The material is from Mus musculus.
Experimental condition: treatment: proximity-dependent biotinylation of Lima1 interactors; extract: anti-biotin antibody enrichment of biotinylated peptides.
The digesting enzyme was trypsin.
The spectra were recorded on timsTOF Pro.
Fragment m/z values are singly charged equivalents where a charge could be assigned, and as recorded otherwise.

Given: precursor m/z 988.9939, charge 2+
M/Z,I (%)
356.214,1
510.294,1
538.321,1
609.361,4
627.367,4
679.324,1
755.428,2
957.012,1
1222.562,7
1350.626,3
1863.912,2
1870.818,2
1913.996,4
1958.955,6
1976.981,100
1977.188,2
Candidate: IELATVQPGQNFHM[Oxidation]FTK (confidence 85%)
Modified residues: oxidation on M14; Elemental formula: C89H137N23O26S; Explained intensity: 89%; Cleavages seen: 5 of 16; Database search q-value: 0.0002; Protein match: Proteasome subunit alpha type-5 (Psma5, Q9Z2U1); Residues: 215-231; Neutral mass: 1975.973 Da; Peptide ends: one end was not made by the enzyme; Stretches of unproven order: E2-L3, A4-V6, P8-F12, H13-K17
Matched peaks: y5 = 679.32; y10 = 1222.56; y11 = 1350.63; y16 = 1863.91; b3 = 356.21; b6 = 627.37; b7 = 755.43; b5-H2O = 510.29; b6-H2O = 609.36; precursor = 1976.98